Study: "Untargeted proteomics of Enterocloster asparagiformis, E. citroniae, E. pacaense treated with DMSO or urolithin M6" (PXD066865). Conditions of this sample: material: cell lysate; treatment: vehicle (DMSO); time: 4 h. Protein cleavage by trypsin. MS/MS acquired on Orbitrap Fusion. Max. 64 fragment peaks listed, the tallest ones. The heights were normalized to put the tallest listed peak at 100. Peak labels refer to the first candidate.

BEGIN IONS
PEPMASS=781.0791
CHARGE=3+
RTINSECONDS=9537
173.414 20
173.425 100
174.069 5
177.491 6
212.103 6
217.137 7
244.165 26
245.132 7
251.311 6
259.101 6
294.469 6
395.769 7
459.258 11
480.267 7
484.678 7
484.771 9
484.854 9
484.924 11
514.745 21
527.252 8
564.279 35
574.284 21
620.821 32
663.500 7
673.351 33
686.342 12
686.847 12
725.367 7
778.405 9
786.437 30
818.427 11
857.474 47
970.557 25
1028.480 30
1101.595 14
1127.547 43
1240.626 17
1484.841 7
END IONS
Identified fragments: 244.165: y2 +PK; 459.258: y4 +SQ; 574.284: y5 +D; 673.351: y6 +V; 786.437: y7 +L; 857.474: y8 +A; 970.557: y9 +L; 1101.595: y10 +M; 1028.480: b9; 514.745: b9²⁺; 1127.547: b10 +V; 564.279: b10²⁺; 1240.626: b11 +I; 620.821: b11²⁺; 686.342: b12²⁺ +M; 778.405: b14²⁺ +LA; 217.137: internal IM-CO; 245.132: internal IM; 686.847: b12²⁺ M+1
Interpretation: HTQLQDTFGVIMLALVDSQPK
P(correct): 99%
Alternative assignments: none in contention
Modifications: none
Molecular formula: C104H169N27O32S
Calculated monoisotopic mass: 2340.2148 Da
Protein: DNA gyrase subunit A (gyrA, C0CSZ7)
Organism: [Clostridium] asparagiforme
Observed mass: 2340.215 Da